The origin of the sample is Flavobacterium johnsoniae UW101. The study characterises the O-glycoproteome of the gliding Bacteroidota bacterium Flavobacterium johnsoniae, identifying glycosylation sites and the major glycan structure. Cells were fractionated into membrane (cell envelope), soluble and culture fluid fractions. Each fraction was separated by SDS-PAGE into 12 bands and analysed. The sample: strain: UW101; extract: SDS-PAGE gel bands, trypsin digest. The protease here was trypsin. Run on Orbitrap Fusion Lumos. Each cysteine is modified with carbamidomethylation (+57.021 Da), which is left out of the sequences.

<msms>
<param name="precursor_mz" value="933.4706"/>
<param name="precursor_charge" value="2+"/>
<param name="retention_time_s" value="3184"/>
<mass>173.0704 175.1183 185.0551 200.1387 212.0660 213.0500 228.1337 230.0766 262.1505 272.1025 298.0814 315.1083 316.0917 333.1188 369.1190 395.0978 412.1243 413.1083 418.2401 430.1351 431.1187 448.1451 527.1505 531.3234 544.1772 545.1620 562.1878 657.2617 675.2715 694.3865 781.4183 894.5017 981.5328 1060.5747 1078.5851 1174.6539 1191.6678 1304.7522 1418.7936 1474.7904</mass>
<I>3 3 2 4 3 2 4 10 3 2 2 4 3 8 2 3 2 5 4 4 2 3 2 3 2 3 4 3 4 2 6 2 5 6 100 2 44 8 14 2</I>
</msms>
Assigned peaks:
175.1183  y1
262.1505  y2
418.2401  y4
531.3234  y5
694.3865  y6
781.4183  y7
894.5017  y8
981.5328  y9
1078.5851  y10
1191.6678  y11
1304.7522  y12
1418.7936  y13
230.0766  b2
448.1451  b3
562.1878  b4
675.2715  b5
1060.5747  y10-H2O
1174.6539  y11-NH3
212.0660  b2-H2O
213.0500  b2-NH3
430.1351  b3-H2O
431.1187  b3-NH3
544.1772  b4-H2O
545.1620  b4-NH3
657.2617  b5-H2O
200.1387  internal NI-CO
228.1337  internal NI
333.1188  internal NW[Dioxidation]
Rank 1: DNW[Dioxidation]NILPSLSYIGVSR - 0.90
Formula: C83H128N22O27; Mass error: -2.8 ppm; Explained intensity: 89%; Bond coverage: 13 of 15; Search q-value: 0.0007; Source protein: OmpA/MotB domain protein (Fjoh_0697, A5FM39); Residues: 62-77; Order not fixed by the main ion series: D1-N2, G13-V14